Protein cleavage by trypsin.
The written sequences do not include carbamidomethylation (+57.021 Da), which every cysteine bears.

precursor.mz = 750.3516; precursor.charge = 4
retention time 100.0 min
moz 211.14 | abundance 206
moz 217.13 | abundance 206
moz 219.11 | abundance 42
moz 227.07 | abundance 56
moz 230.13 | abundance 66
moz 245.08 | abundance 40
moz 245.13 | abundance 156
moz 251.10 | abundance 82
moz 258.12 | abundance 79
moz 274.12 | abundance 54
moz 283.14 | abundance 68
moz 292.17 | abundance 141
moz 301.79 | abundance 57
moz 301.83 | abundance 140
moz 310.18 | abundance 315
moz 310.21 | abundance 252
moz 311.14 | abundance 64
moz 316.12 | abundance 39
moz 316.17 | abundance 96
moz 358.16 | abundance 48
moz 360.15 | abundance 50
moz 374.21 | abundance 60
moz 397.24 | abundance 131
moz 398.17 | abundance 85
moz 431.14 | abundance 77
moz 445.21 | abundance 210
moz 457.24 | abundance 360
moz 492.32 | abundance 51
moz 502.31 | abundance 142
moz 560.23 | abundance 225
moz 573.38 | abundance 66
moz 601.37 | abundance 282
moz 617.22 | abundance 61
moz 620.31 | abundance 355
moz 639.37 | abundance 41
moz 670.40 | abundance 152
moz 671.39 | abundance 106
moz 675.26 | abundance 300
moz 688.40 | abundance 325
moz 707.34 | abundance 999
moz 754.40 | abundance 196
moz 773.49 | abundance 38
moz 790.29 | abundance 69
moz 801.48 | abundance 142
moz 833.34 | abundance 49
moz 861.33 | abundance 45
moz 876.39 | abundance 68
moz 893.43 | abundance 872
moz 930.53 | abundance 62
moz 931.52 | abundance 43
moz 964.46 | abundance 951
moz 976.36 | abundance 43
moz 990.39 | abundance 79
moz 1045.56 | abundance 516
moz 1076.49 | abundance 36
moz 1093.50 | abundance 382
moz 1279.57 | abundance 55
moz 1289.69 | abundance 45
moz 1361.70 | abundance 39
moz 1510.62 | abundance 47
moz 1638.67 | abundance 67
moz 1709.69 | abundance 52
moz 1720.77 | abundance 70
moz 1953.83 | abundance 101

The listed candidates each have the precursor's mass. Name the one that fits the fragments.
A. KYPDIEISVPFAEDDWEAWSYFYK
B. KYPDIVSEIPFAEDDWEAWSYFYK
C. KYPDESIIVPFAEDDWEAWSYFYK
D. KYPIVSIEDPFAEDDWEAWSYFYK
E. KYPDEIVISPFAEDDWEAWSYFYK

D - KYPIVSIEDPFAEDDWEAWSYFYK. Matches among the b and y ions: 14 for A, 14 for B, 14 for C, 19 for D and 14 for E.

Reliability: very high, 99%
Peak assignments: 217.13 is internal-PF-CO; 219.11 is internal-FA; 227.07 is internal-ED-H2O; 230.13 is internal-AW-CO; 245.08 is internal-ED; 245.13 is internal-PF; 251.10 is internal-SY; 258.12 is internal-AW; 274.12 is internal-WS; 283.14 is internal-YF-CO; 292.17 is b2; 310.18 is y2; 310.21 is internal-PIV; 311.14 is internal-YF; 316.17 is internal-PFA; 358.16 is internal-IED; 360.15 is internal-DPF; 374.21 is internal-YPI; 397.24 is internal-PIVS; 398.17 is internal-SYF; 445.21 is internal-PFAE; 457.24 is y3; 502.31 is b4; 560.23 is internal-PFAED; 573.38 is a5; 601.37 is b5; 620.31 is y4; 639.37 is internal-PIVSIE; 670.40 is b6-H2O; 675.26 is internal-PFAEDD; 688.40 is b6; 707.34 is y5; 773.49 is a7; 801.48 is b7; 876.39 is y6-NH3; 893.43 is y6; 930.53 is b8; 964.46 is y7; 1045.56 is b9; 1093.50 is y8; 1279.57 is y9; 1289.69 is b11; 1638.67 is y12; 1709.69 is y13; 1953.83 is y15